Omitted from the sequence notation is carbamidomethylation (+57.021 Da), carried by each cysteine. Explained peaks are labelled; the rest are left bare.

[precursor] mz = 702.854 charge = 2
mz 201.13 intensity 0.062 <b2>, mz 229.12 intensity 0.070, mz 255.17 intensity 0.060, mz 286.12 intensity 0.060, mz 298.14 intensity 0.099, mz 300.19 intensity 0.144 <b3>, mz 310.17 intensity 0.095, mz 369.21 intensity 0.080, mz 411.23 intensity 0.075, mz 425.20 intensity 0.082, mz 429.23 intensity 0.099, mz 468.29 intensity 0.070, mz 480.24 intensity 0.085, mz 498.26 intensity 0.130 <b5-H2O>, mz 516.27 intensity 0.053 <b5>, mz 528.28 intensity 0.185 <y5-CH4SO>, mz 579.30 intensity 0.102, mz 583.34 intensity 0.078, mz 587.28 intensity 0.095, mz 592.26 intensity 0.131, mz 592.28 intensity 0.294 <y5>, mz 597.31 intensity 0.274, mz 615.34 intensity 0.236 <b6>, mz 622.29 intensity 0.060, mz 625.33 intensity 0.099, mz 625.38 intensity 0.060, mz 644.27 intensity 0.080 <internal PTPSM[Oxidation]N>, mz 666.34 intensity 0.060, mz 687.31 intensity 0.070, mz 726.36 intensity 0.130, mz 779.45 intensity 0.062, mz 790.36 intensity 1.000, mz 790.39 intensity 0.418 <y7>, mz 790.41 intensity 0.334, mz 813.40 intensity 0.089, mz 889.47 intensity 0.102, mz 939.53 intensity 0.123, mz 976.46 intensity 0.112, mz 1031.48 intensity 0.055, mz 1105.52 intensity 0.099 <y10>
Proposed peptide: SLVESVPTPSM[Oxidation]NK
Estimated probability: 0.99
Not ruled out: none in contention
PTMs: oxidation on M11
Chemical formula: C59H101N15O22S
Source protein: Inorganic pyrophosphatase 2, mitochondrial (Ppa2, Q91VM9)
Protein's organism: Mus musculus

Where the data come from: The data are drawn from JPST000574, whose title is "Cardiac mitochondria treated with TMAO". The material is from Mus musculus. Recorded for this sample: run type: fraction series; material: cardiac mitochondria; extract: SDS-PAGE in-gel tryptic digest. The proteins had been digested by trypsin. Analysis was carried out on TripleTOF 5600.